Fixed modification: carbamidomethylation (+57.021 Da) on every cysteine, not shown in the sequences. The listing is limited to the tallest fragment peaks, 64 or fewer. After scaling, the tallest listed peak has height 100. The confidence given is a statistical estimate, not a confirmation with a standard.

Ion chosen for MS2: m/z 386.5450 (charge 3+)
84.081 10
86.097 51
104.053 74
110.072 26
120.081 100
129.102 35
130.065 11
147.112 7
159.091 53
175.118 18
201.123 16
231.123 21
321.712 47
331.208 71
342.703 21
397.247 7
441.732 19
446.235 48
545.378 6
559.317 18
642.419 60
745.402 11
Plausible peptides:
  FKHWLDGVR (almost certain)
Modified residues: none
Calculated mass: 1156.6142 Da
Backbone bonds with an ion: 6 of 8
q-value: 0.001
Source protein: ATP-dependent DNA helicase Rep (rep, Q88CB7)
Organism: Pseudomonas putida
Interpreted peaks:
175.118	y1
331.208	y3
446.235	y4
559.317	y5
745.402	y6
441.732	y7++
84.081	Imm-K-NH3
86.097	Imm-L/I
110.072	Imm-H
120.081	Imm-F
159.091	Imm-W

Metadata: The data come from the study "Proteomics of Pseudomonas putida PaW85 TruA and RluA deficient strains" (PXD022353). The sample was prepared from Pseudomonas putida KT2440. Conditions of this sample: strain: PaW85 (KT2440 isogenic); material: whole cells; genotype: rluA deletion; medium: M9 glucose + casamino acids; time: mid-log phase. Proteolysis: trypsin. MS instrument: LTQ Orbitrap XL.